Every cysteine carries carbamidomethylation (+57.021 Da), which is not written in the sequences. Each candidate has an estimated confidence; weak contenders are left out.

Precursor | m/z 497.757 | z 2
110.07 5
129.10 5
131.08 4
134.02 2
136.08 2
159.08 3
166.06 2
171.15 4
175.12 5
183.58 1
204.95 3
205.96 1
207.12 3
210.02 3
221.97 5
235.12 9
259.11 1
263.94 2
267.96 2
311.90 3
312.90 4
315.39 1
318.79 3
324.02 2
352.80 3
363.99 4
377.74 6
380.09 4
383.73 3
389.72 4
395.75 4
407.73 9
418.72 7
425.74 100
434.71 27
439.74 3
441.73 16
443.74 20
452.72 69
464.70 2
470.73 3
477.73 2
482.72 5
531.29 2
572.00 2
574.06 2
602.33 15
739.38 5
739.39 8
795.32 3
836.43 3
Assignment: SAPHAQVER [90%]
PTMs: none | Theoretical neutral mass: 993.4992 Da | Explained intensity: 12% | Backbone bonds with an ion: 5 of 8 | Observed mass: 993.499 Da | Residues the ladder does not order: S1-A2, Q6-E8
Ions assigned: 602.33 -> y5; 739.39 -> y6; 418.72 -> y7^2; 110.07 -> imm H; 175.12 -> y1; 131.08 -> a2; 159.08 -> b2; 531.29 -> y4

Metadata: The protein sample was treated with trypsin for digestion. The spectra were recorded on Orbitrap Fusion. Charge deconvolution was applied to those fragments whose charge was readable.